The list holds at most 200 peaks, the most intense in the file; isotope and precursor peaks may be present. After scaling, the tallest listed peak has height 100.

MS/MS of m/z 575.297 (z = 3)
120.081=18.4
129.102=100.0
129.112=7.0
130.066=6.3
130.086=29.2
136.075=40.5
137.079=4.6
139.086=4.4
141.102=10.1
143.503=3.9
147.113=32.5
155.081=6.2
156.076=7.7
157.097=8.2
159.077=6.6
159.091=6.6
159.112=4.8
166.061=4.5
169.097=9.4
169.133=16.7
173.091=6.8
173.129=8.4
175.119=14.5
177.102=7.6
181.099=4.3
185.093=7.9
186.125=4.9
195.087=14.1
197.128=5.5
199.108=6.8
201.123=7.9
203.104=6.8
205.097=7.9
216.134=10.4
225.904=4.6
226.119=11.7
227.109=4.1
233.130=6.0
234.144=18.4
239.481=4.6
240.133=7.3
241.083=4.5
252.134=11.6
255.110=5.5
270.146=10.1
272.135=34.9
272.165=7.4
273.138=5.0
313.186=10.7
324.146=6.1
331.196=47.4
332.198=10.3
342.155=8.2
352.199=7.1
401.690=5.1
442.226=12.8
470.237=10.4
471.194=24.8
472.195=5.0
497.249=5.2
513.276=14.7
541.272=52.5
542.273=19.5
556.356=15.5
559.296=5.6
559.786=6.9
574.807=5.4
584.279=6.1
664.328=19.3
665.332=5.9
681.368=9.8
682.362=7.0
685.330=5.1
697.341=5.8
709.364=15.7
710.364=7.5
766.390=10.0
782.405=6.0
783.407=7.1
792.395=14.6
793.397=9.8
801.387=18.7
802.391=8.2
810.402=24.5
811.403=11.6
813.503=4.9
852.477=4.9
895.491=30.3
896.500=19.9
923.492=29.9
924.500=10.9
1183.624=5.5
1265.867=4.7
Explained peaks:
120.081: imm. F
129.102: y1-H2O
129.112: a1
130.086: y1-NH3
141.102: int. AP-CO
147.113: y1
155.081: int. TA-H2O
157.097: y3-H2O++
169.097: int. AP
173.091: int. TA
177.102: int. GF-CO
181.099: int. PT-H2O
185.093: int. PS
195.087: int. HG
199.108: int. PT
205.097: int. GF
216.134: y2-H2O
227.109: b4-NH3++
234.144: y2
240.133: int. APA
252.134: int. PTA-H2O
255.110: b2-NH3
270.146: int. PTA
272.135: b2
273.138: b2 M+1
313.186: y3-H2O
331.196: y3
332.198: y3 M+1
342.155: int. HGF
352.199: int. TLH
442.226: y4-H2O
470.237: b4
471.194: int. HGFE
472.195: int. HGFE M+1
513.276: a5
541.272: b5
542.273: b5 M+1
559.296: b11++
664.328: y6
665.332: y6 M+1
681.368: a7
697.341: b13++
709.364: b7
710.364: b7 M+1
792.395: b8-H2O
793.397: b8-H2O M+1
801.387: y7
802.391: y7 M+1
810.402: b8
811.403: b8 M+1
923.492: b9
924.500: b9 M+1
1183.624: y11
Interpretation: RDPTAPATLHGFEPSK
Posterior probability: 0.99
Could also be: none found
Modifications: none
Elemental formula: C76H118N22O24
Theoretical neutral mass: 1722.8689 Da
Matched intensity: 70%
Cleavages seen: 11 of 15
Neutral mass: 1722.869 Da
Order not fixed by the main ion series: R1-D2, P3-T4, P6-A7, F12-E13

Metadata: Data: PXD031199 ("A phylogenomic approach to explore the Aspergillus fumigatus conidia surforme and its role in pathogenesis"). Experimental condition: material: conidial surface peptides (trypsin shaving); medium: potato dextrose agar. Enzyme: trypsin. Spectra were acquired on Q Exactive HF.